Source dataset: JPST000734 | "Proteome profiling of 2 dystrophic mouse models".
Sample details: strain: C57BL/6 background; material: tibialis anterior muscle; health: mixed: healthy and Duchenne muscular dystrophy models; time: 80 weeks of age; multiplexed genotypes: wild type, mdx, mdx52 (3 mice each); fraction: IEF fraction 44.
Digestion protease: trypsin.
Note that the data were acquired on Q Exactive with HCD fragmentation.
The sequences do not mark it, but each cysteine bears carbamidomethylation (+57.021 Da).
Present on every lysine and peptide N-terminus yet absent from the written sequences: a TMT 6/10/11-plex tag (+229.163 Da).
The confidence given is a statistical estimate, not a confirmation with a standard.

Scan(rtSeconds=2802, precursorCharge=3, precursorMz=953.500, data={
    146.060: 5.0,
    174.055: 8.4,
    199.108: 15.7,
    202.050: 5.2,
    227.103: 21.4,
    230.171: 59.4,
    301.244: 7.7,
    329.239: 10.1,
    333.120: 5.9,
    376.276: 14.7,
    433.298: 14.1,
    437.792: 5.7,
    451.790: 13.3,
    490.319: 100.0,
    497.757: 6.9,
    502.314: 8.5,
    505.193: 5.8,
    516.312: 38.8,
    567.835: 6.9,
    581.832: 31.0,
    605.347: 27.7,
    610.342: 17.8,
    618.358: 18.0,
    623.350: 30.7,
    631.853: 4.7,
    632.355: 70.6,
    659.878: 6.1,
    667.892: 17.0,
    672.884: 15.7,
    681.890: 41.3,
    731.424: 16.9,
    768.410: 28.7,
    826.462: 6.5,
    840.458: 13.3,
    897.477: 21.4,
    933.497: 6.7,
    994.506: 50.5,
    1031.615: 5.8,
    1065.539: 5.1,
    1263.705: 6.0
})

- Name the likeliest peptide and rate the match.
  {"VSKEEMTVVW[Dioxidation]NAPEYDGGK": "90%"}

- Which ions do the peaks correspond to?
  - y1, 376.276
- y2, 433.298
- y3, 490.319
- y4, 605.347
- y5, 768.410
- y7, 994.506
- y7++, 497.757
- y8, 1065.539
- b1, 329.239
- b4++, 451.790
- b5, 1031.615
- b5++, 516.312
- b6++, 581.832
- b7, 1263.705
- b7++, 632.355
- b8++, 681.890
- b9++, 731.424
- b10++, 840.458
- b11++, 897.477
- b7-H2O++, 623.350
- b8-H2O++, 672.884
- a1, 301.244
- int PE-CO, 199.108
- int PE, 227.103
- int W[Dioxidation]N, 333.120
- int PEYD, 505.193
- intact tag, 230.171